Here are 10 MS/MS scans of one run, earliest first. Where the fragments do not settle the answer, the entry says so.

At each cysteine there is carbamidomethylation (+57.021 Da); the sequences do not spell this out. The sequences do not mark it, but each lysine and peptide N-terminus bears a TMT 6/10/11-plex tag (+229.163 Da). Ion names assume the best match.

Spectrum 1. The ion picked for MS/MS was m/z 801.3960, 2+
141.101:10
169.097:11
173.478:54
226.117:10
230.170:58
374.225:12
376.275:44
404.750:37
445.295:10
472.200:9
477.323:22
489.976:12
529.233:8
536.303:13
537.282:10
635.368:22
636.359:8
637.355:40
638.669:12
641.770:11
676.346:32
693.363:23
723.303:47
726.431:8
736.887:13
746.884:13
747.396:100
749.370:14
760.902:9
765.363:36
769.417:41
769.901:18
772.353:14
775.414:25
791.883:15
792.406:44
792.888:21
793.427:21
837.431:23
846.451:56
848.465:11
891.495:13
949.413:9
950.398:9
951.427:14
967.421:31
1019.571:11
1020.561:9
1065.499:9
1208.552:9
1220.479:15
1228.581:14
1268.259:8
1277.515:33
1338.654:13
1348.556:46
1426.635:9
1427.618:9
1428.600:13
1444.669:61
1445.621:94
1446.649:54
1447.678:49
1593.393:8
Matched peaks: 376.275 [y1 +K]; 536.303 [y2 +C]; 635.368 [y3 +V]; 837.431 [y5 +SD]; 1065.499 [y7 +P[+15.9949]D]; 1228.581 [y8 +Y]; 374.225 [b2 +GS]; 537.282 [b3 +Y]; 765.363 [b5 +P[+15.9949]D]; 967.421 [b7 +SD]; 949.413 [b7-H2O]; 792.406 [parent-H2O++]; 792.888 [parent-NH3++]; 230.170 [intact tag]
First choice: GSYP[+15.9949]DSDVCK
Match probability: 60%

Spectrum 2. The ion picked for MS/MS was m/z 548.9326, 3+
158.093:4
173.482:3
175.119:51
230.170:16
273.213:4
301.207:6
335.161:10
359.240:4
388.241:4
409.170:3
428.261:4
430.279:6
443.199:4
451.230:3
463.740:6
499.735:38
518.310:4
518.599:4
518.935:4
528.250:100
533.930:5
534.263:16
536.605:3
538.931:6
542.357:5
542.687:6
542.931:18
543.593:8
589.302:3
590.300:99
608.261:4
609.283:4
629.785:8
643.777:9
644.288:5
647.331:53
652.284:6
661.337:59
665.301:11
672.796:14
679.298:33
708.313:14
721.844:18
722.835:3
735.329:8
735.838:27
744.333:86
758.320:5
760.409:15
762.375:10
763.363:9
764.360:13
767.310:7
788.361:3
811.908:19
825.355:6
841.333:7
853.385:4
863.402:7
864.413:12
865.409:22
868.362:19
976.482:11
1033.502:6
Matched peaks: 175.119 [y1 +R]; 359.240 [y3 +AL]; 430.279 [y4 +A]; 647.331 [y6 +GC]; 443.199 [y8++ +TD[+21.9819]]; 528.250 [y10++ +AV]; 672.796 [y13++ +SSD]; 301.207 [b1 +A]; 388.241 [b2 +S]; 590.300 [b4 +SD]; 661.337 [b5 +A]; 760.409 [b6 +V]; 158.093 [y1-NH3]; 767.310 [y7-NH3]; 868.362 [y8-NH3]; 273.213 [a1]; 542.931 [parent-H2O+++]; 409.170 [internal-AVTD[+21.9819]]; 230.170 [intact tag]
First choice: ASSDAVTDGCAALR, carrying a sodium ion in place of a proton (+21.982 Da) at an undetermined site
Match probability: 90%
Source protein: Fibrocystin-L (CHLRE_07g340450v5, A0A2K3DKH4)
Location: 3618-3631
Taxon: Chlamydomonas reinhardtii

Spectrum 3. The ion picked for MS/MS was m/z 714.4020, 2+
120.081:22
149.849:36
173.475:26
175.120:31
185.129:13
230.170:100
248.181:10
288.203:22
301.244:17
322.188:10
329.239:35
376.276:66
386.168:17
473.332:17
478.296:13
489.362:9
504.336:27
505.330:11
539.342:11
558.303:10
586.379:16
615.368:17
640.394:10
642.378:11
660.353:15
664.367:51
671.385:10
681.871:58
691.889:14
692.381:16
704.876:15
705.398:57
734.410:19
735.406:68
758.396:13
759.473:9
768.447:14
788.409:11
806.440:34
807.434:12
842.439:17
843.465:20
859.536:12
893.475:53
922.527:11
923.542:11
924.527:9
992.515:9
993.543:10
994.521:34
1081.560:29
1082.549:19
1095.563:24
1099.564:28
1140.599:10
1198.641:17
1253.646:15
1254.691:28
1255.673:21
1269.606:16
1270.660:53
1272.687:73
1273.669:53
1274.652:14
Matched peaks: 376.276 [y1 +K]; 539.342 [y2 +Y]; 640.394 [y3 +T]; 768.447 [y4 +Q]; 1099.564 [y6 +W[+15.9949]E]; 329.239 [b1 +V]; 660.353 [b3 +W[+15.9949]E]; 788.409 [b4 +Q]; 1081.560 [y6-H2O]; 1082.549 [y6-NH3]; 301.244 [a1]; 705.398 [parent-H2O++]; 230.170 [intact tag]
First choice: VW[+15.9949]EQTYK
Match probability: 70%

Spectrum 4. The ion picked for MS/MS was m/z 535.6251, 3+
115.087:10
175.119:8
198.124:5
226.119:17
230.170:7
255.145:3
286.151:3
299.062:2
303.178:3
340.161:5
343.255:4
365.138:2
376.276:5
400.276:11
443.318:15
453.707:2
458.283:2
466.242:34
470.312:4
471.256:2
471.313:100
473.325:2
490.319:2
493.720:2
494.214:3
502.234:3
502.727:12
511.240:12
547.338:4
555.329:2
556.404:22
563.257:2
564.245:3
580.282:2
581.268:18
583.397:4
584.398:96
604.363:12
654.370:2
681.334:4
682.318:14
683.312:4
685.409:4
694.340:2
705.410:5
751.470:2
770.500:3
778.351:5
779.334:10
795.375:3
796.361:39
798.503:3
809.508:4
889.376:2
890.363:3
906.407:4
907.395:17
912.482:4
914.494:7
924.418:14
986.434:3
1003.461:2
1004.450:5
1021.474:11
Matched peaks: 175.119 [y1 +R]; 303.178 [y2 +Q]; 466.242 [y3 +Y]; 581.268 [y4 +N[+0.9840]]; 682.318 [y5 +T]; 796.361 [y6 +N]; 924.418 [y7 +Q]; 1021.474 [y8 +P]; 511.240 [y8++]; 343.255 [b1 +L]; 400.276 [b2 +G]; 471.313 [b3 +A]; 584.398 [b4 +I]; 809.508 [b6 +PQ]; 286.151 [y2-NH3]; 563.257 [y4-H2O]; 564.245 [y4-NH3]; 778.351 [y6-H2O]; 779.334 [y6-NH3]; 906.407 [y7-H2O]; 907.395 [y7-NH3]; 453.707 [y7-H2O++]; 1003.461 [y8-H2O]; 1004.450 [y8-NH3]; 502.234 [y8-H2O++]; 502.727 [y8-NH3++]; 443.318 [a3]; 556.404 [a4]; 198.124 [internal-PQ-CO]; 226.119 [internal-PQ]; 340.161 [internal-PQN]; 230.170 [intact tag]
First choice: LGAIPQNTN[+0.9840]YQR
Match probability: 95%
Modifications: deamidation on N9
Order not fixed by the main ion series: none

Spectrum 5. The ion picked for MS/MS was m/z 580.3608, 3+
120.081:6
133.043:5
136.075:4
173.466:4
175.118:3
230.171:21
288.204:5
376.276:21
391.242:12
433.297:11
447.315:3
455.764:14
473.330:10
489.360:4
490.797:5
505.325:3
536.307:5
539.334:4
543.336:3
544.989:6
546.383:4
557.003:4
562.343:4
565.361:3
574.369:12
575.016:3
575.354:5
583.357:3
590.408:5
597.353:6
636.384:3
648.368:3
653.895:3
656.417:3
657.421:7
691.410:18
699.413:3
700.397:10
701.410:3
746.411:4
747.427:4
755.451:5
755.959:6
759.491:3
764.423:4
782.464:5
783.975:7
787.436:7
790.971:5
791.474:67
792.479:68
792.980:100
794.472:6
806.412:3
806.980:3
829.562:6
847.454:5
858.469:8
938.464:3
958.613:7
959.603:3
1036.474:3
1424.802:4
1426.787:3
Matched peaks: 376.276 [y1 +K]; 433.297 [y2 +G]; 546.383 [y3 +L]; 759.491 [y6 +AAA]; 455.764 [y7++ +E[+21.9819]]; 829.562 [b3 +LKE]; 490.797 [b4++ +E[+21.9819]]; 597.353 [b7++ +AAA]; 653.895 [b8++ +L]; 230.171 [intact tag]
First choice: LKEEAAALGK plus a sodium ion in place of a proton (+21.982 Da), site not determined
Match probability: 40%

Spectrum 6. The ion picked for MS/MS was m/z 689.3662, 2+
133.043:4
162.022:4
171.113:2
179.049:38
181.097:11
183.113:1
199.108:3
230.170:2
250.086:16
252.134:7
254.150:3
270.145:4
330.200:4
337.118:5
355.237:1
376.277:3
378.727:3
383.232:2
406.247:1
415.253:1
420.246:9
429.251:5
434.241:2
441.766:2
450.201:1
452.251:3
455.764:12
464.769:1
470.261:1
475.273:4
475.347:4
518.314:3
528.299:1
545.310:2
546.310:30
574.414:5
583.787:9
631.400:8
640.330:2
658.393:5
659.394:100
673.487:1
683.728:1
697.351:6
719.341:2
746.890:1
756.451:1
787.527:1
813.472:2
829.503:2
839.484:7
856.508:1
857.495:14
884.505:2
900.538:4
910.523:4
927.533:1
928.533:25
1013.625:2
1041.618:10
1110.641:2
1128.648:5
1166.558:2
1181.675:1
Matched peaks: 179.049 [y1 +C]; 250.086 [y2 +A]; 337.118 [y3 +S]; 450.201 [y4 +L]; 719.341 [y7 +PTA]; 475.273 [b3 +SGT]; 546.310 [b4 +A]; 659.394 [b5 +L]; 756.451 [b6 +P]; 857.495 [b7 +T]; 928.533 [b8 +A]; 1041.618 [b9 +L]; 1128.648 [b10 +S]; 528.299 [b4-H2O]; 839.484 [b7-H2O]; 910.523 [b8-H2O]; 1110.641 [b10-H2O]; 1181.675 [b11-H2O]; 518.314 [a4]; 631.400 [a5]; 829.503 [a7]; 900.538 [a8]; 1013.625 [a9]; 171.113 [internal-PT-CO]; 181.097 [internal-PT-H2O]; 199.108 [internal-PT]; 252.134 [internal-PTA-H2O]; 270.145 [internal-PTA]; 383.232 [internal-TALP]; 470.261 [internal-PTALS]; 133.043 [immonium C(cam)]; 230.170 [intact tag]
First choice: SGTALPTALSAC
Match probability: 99%
Modifications: only the fixed ones
Cleavage: one end was not made by the enzyme
Order not fixed by the main ion series: S1-T3

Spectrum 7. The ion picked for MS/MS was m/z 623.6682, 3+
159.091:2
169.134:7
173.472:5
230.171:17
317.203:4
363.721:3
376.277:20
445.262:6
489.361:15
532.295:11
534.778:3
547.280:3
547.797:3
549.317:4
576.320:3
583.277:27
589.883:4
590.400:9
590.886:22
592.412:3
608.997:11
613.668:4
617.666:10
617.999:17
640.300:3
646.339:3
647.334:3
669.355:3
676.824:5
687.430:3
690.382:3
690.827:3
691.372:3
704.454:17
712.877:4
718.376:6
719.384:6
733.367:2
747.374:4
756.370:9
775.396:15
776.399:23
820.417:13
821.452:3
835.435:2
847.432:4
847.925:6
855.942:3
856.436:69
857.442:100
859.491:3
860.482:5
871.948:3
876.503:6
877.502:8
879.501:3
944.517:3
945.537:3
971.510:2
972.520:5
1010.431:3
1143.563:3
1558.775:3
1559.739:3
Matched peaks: 376.277 [y1 +K]; 489.361 [y2 +L]; 704.454 [y4 +NT]; 576.320 [y9++]; 669.355 [y10++ +W]; 712.877 [y11++ +S]; 317.203 [b1 +S]; 445.262 [b2 +Q]; 532.295 [b3 +S]; 718.376 [b4 +W]; 775.396 [b5 +G]; 971.510 [b7 +PV]; 687.430 [y4-NH3]; 690.382 [a4]; 617.666 [parent-H2O+++]; 617.999 [parent-NH3+++]; 159.091 [immonium W]; 230.171 [intact tag]
First choice: SQSWGPVGDNTLK, carrying a sodium ion in place of a proton (+21.982 Da) at an undetermined site
Match probability: 90%

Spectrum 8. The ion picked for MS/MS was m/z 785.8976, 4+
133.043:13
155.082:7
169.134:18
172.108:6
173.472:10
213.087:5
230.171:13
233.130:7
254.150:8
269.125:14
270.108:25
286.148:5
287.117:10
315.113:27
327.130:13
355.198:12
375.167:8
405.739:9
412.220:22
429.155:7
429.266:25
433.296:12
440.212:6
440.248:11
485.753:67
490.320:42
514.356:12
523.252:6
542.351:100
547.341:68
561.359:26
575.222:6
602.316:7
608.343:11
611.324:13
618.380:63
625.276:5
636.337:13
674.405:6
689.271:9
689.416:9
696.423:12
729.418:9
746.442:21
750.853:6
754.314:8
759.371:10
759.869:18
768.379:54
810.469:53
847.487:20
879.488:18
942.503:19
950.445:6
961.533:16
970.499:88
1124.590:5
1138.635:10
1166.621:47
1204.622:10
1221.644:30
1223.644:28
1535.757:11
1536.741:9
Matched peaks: -
First choice: unknown

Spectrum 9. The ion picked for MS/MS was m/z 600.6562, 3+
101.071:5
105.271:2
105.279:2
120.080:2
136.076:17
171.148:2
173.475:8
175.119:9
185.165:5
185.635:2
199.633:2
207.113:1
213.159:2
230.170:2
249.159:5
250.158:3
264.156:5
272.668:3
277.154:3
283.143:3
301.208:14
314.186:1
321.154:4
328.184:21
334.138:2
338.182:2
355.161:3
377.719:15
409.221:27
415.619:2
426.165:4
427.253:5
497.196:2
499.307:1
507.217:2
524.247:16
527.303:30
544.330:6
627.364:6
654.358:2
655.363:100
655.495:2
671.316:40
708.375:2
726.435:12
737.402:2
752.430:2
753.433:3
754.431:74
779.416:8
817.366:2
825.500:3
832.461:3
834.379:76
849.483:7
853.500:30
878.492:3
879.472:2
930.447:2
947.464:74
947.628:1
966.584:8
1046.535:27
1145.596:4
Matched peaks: 175.119 [y1 +R]; 338.182 [y2 +Y]; 409.221 [y3 +A]; 524.247 [y4 +N[+0.9840]]; 671.316 [y5 +F]; 834.379 [y6 +Y]; 947.464 [y7 +L]; 1046.535 [y8 +V]; 1145.596 [y9 +V]; 301.208 [b1 +A]; 527.303 [b3 +PE]; 655.363 [b4 +Q]; 754.431 [b5 +V]; 853.500 [b6 +V]; 966.584 [b7 +L]; 321.154 [y2-NH3]; 507.217 [y4-NH3]; 737.402 [b5-NH3]; 499.307 [a3]; 627.364 [a4]; 726.435 [a5]; 825.500 [a6]; 185.165 [internal-VL-CO]; 213.159 [internal-VL]; 249.159 [internal-LY-CO]; 277.154 [internal-LY]; 334.138 [internal-FN[+0.9840]A]; 355.161 [internal-PEQ]; 426.165 [internal-YFN[+0.9840]]; 101.071 [immonium Q]; 120.080 [immonium F]; 136.076 [immonium Y]; 230.170 [intact tag]
First choice: APEQVVLYFN[+0.9840]AYR
Match probability: 99%
Modifications: deamidation on N10
Source protein: Flagellar associated protein (CHLRE_02g081050v5, A0A2K3E0J7)
Location: 269-281
Taxon: Chlamydomonas reinhardtii
Order not fixed by the main ion series: P2-E3

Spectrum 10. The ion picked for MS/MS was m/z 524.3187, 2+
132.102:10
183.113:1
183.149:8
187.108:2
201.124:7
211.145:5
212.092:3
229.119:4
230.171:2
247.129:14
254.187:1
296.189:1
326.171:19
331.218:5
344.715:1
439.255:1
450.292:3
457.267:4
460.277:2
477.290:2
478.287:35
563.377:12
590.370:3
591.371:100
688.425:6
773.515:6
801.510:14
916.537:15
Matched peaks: 132.102 [y1 +L]; 247.129 [y2 +D]; 457.267 [y4 +PL]; 331.218 [b1 +T]; 478.287 [b2 +F]; 591.371 [b3 +L]; 688.425 [b4 +P]; 801.510 [b5 +L]; 916.537 [b6 +D]; 229.119 [y2-H2O]; 439.255 [y4-H2O]; 460.277 [b2-H2O]; 450.292 [a2]; 563.377 [a3]; 773.515 [a5]; 183.149 [internal-LP-CO]; 211.145 [internal-LP]; 326.171 [internal-PLD]; 230.171 [intact tag]
First choice: TFLPLDL
Match probability: 99%
Modifications: only the fixed ones
Source protein: Uncharacterized protein (CHLRE_14g617900v5, A8HNX3)
Location: 84-90
Taxon: Chlamydomonas reinhardtii
Cleavage: one end was not made by the enzyme
Order not fixed by the main ion series: none

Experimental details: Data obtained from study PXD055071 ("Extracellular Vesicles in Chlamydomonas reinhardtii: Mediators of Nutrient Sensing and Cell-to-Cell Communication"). Source species: Chlamydomonas reinhardtii. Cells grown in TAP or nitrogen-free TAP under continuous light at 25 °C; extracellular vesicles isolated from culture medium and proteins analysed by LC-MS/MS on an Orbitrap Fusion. The sample: material: extracellular vesicles from culture medium. The enzyme used for digestion was trypsin. Instrument: Orbitrap Fusion (fragmentation by HCD).